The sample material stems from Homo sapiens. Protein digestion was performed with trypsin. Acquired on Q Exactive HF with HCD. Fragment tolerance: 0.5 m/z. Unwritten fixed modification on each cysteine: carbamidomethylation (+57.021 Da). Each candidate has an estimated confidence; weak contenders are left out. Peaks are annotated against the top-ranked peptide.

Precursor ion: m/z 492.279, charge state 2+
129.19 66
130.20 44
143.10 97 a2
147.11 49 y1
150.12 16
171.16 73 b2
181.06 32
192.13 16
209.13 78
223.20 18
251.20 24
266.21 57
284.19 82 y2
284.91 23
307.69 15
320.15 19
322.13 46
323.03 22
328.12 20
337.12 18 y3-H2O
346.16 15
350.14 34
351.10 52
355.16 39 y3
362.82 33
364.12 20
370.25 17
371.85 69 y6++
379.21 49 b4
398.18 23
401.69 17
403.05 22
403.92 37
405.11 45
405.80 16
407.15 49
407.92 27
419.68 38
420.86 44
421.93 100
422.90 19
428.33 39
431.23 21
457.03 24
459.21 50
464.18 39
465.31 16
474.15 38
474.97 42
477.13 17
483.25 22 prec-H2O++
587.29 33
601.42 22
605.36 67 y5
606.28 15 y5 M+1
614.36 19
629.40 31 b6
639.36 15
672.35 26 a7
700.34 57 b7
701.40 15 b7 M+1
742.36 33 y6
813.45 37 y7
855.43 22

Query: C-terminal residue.
Lysine, K.

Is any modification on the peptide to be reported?
No reportable modification.

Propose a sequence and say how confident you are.
1. GLAHLHAHK 99%

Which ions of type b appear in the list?
b2, b4, b6 and b7.